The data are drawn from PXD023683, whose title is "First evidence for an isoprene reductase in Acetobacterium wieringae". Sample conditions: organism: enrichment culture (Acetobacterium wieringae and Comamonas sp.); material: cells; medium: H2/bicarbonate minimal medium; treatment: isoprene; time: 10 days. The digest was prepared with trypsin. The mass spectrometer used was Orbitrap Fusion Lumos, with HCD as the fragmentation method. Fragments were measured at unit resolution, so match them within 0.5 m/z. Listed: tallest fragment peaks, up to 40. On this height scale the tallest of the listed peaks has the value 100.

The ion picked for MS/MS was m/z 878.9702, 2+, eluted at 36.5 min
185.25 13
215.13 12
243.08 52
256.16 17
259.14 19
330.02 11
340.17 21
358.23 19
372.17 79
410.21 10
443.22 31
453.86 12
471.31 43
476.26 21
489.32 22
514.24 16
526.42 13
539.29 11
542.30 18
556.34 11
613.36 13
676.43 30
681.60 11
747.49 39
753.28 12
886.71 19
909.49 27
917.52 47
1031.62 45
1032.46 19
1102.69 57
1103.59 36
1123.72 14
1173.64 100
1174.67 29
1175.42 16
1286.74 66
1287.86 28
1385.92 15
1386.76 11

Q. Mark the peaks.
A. 1173.64 is y12, 372.17 is b3, 1286.74 is y13, 1102.69 is y11, 243.08 is b2, 917.52 is y9, 1031.62 is y10, 471.31 is b4, 747.49 is y7, 1103.59 is y11 isotope, 443.22 is a4, 676.43 is y6, 1174.67 is y12 isotope, 1287.86 is y13 isotope, 476.26 is y4, 1032.46 is y10 isotope, 1385.92 is y14, 215.13 is a2, 556.34 is a5, 1386.76 is y14 isotope

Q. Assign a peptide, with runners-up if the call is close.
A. IEEVLAANGIASLEEAK (0.99)

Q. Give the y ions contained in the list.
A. y4, y6, y7, y9, y10, y11, y12, y13 and y14.

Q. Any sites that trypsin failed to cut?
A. It has none.

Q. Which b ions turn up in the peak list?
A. b2, b3 and b4.